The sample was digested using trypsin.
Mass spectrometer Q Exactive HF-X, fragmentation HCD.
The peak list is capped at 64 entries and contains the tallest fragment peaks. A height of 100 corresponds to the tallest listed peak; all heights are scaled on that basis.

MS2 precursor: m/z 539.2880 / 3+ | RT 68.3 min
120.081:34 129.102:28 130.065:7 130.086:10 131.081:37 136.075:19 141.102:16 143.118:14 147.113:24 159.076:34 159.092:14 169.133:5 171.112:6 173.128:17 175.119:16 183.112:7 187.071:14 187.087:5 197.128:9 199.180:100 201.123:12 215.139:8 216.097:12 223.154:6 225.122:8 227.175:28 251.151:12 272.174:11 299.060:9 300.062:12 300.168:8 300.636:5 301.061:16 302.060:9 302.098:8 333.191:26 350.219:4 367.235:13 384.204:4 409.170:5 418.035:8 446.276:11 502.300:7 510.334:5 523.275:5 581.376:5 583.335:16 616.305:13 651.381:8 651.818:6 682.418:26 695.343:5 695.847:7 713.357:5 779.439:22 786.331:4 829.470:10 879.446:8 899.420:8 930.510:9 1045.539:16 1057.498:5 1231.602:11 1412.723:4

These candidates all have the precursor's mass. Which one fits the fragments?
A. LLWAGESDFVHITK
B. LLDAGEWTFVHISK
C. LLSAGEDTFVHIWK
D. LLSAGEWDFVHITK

C

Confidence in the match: 0.99
Identified fragments: 147.11 y1; 333.19 y2; 446.28 y3; 583.34 y4; 829.47 y6; 930.51 y7; 1045.54 y8; 523.28 y8^2; 1231.60 y10; 616.31 y10^2; 651.82 y11^2; 695.34 y12^2; 227.18 b2; 129.10 y1-H2O; 130.09 y1-NH3; 367.24 b4-H2O; 199.18 a2; 131.08 internal SA-CO; 159.08 internal SA; 173.13 internal LS-CO; 183.11 internal LS-H2O; 187.07 internal GE; 201.12 internal LS; 216.10 internal SAG; 223.15 internal HI-CO; 251.15 internal HI; 272.17 internal IW-CO; 300.17 internal IW; 302.10 internal GED; 350.22 internal VHI; 384.20 internal FVH; 120.08 imm. F; 159.09 imm. W; 695.85 y12^2 M+1